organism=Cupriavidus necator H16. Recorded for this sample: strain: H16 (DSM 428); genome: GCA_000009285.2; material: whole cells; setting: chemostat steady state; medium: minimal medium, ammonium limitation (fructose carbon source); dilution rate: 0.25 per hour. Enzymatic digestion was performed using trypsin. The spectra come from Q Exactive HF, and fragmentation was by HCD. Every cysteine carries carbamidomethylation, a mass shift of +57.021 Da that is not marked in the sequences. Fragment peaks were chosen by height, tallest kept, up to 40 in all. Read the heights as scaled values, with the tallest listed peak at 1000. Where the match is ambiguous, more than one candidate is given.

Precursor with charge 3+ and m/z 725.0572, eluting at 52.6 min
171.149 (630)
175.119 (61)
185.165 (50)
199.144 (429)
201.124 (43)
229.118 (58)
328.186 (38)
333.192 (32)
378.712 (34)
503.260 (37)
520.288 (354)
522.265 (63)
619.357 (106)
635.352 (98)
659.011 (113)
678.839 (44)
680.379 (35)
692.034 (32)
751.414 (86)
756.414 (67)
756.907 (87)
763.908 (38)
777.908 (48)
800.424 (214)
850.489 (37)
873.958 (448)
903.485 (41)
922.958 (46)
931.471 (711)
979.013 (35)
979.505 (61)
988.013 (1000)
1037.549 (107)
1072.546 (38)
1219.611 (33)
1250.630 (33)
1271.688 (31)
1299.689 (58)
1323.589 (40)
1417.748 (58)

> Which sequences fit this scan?
1. VVIDFSGRPGLEFHVPFTR, probability 99%

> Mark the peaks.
{"175.119": "y1", "520.288": "y4", "619.357": "y5", "756.414": "y6", "378.712": "y6²⁺", "903.485": "y7", "1299.689": "y11", "756.907": "y13²⁺", "800.424": "y14²⁺", "873.958": "y15²⁺", "931.471": "y16²⁺", "988.013": "y17²⁺", "659.011": "y17³⁺", "1037.549": "y18²⁺", "692.034": "y18³⁺", "199.144": "b2", "1417.748": "b13", "777.908": "b14²⁺", "503.260": "y4-NH3", "922.958": "y16-NH3²⁺", "979.013": "y17-H2O²⁺", "979.505": "y17-NH3²⁺", "171.149": "a2", "201.124": "internal ID-CO", "229.118": "internal ID", "328.186": "internal VID"}